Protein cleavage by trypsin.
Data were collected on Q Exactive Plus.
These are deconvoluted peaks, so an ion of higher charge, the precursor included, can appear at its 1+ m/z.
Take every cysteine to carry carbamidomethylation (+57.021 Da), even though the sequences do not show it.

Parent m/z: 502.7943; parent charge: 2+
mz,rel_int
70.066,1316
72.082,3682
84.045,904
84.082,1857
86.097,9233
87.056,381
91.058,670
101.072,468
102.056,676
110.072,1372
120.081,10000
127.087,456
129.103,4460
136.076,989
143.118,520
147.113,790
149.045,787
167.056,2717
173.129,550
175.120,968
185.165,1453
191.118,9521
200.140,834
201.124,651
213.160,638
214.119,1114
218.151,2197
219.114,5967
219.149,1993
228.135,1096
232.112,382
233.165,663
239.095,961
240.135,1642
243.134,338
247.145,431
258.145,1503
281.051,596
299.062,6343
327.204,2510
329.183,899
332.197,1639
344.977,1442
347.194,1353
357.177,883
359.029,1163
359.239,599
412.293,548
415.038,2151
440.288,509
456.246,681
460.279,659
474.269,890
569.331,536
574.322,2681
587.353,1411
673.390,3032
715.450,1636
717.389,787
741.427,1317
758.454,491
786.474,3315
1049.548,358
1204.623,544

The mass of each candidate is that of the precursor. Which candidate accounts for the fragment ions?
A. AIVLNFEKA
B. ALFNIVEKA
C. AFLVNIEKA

Selected: C, AFLVNIEKA.

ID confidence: 99%
Assignments: {"y(2)+": 218.15, "y(3)+": 347.19, "y(4)+": 460.28, "y(5)+": 574.32, "y(6)+": 673.39, "y(7)+": 786.47, "b(2)+": 219.11, "b(3)+": 332.20, "y(2)-H2O+": 200.14, "y(2)-NH3+": 201.12, "y(3)-H2O+": 329.18, "a(2)+": 191.12, "int LV-CO": 185.17, "int LV": 213.16, "int VN": 214.12, "int NI": 228.14, "int EK-H2O": 240.14, "int IE": 243.13, "int EK": 258.15, "int LVN": 327.20, "int NIE": 357.18, "int LVNI": 440.29, "int VNIE": 456.25, "V immonium": 72.08, "E-H2O immonium": 84.05, "K-NH3 immonium": 84.08, "L/I immonium": 86.10, "N immonium": 87.06, "E immonium": 102.06, "F immonium": 120.08}